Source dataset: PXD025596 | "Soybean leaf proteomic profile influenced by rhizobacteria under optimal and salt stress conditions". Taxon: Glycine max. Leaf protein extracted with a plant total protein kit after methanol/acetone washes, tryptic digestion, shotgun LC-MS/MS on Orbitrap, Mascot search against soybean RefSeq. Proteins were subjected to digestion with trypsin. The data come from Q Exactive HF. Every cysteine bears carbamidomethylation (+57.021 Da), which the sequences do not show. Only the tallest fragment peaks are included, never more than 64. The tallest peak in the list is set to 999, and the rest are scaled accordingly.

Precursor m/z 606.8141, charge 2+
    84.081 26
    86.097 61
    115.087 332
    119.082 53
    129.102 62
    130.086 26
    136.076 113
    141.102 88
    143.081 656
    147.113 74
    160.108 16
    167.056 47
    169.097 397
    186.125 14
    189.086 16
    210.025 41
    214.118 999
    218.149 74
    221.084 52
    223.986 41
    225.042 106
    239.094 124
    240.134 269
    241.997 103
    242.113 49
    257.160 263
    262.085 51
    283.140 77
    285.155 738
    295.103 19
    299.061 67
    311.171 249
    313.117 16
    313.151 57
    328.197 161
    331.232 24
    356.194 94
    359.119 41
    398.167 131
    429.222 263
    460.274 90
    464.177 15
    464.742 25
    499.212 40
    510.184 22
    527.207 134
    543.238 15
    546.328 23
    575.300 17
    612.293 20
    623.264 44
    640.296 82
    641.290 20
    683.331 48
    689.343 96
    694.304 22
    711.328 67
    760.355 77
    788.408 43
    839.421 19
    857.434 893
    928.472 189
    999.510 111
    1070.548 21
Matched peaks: 147.113 [y1]; 218.149 [y2]; 331.232 [y3]; 460.274 [y4]; 575.300 [y5]; 689.343 [y6]; 857.434 [y8]; 429.222 [y8^2]; 928.472 [y9]; 464.742 [y9^2]; 999.510 [y10]; 1070.548 [y11]; 143.081 [b2]; 214.118 [b3]; 285.155 [b4]; 356.194 [b5]; 129.102 [y1-H2O]; 130.086 [y1-NH3]; 839.421 [y8-H2O]; 115.087 [a2]; 186.125 [a3]; 257.160 [a4]; 328.197 [a5]; 141.102 [int AP-CO]; 169.097 [int AP]; 240.134 [int AAP]; 283.140 [int PAN]; 311.171 [int AAAP]; 359.119 [int NDE]; 398.167 [int PAND]; 527.207 [int PANDE]; 640.296 [int PANDEL]; 84.081 [imm(K-NH3)]; 86.097 [imm(L/I)]
Best match: AAAAAPANDELAK
Certainty: secure
Also possible: none
Modified residues: none | Molecular formula: C51H85N15O19 | Theoretical neutral mass: 1211.6146 Da | Mass error: -0.8 ppm | Share of listed intensity explained: 83% | Bond coverage: 10 of 12 | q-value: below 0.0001 | Precursor neutral mass: 1211.614 Da